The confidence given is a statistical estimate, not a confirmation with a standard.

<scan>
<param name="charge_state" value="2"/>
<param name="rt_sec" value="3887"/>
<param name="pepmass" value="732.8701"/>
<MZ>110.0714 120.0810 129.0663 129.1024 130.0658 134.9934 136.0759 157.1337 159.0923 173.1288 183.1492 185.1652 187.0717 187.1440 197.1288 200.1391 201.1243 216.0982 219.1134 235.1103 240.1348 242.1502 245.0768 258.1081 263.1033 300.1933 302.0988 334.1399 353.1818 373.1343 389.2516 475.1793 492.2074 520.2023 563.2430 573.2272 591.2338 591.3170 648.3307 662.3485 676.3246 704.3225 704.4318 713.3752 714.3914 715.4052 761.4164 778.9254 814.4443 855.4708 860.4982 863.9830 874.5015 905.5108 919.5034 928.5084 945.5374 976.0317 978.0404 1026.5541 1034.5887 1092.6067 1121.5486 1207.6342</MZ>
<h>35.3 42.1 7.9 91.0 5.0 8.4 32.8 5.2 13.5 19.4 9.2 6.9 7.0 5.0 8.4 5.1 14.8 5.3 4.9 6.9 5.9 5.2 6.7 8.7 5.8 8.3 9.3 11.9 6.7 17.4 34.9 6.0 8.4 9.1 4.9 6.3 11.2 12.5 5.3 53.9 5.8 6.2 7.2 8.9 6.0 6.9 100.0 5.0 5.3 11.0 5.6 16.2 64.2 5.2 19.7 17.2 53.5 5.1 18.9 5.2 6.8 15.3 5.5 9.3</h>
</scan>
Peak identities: 389.2516 -> y3 +TRL, 662.3485 -> y6 +ASD, 761.4164 -> y7 +V, 874.5015 -> y8 +I, 945.5374 -> y9 +A, 1092.6067 -> y10 +F, 1207.6342 -> y11 +D, 129.0663 -> b2 +AG, 258.1081 -> b3 +E, 373.1343 -> b4 +D, 520.2023 -> b5 +F, 704.3225 -> b7 +AI, 928.5084 -> y9-NH3, 573.2272 -> b6-H2O, 492.2074 -> a5, 187.0717 -> int(GE), 219.1134 -> int(FA), 235.1103 -> int(DF-CO), 245.0768 -> int(ED), 263.1033 -> int(DF), 302.0988 -> int(GED), 334.1399 -> int(DFA), 120.0810 -> Imm-F
Peptide call: AGEDFAIVASDTRL
Probability correct: 99%
Modified residues: none; Elemental formula: C63H101N17O23; Calculated monoisotopic mass: 1463.7256 Da; Precursor mass error: +0.0 ppm; Backbone bonds with an ion: 8 of 13; Protein match: Proteasome subunit beta type-1 (PSMB1, P20618); Protein's organism: Homo sapiens; Observed mass: 1463.726 Da

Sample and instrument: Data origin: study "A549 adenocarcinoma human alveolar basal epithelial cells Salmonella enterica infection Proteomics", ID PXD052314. Organisms in this study: Escherichia coli and Homo sapiens. Conditions of this sample: strain: A549; material: cells. The peptides were measured without protease digestion. MS/MS on Orbitrap Exploris 480, fragmentation by HCD.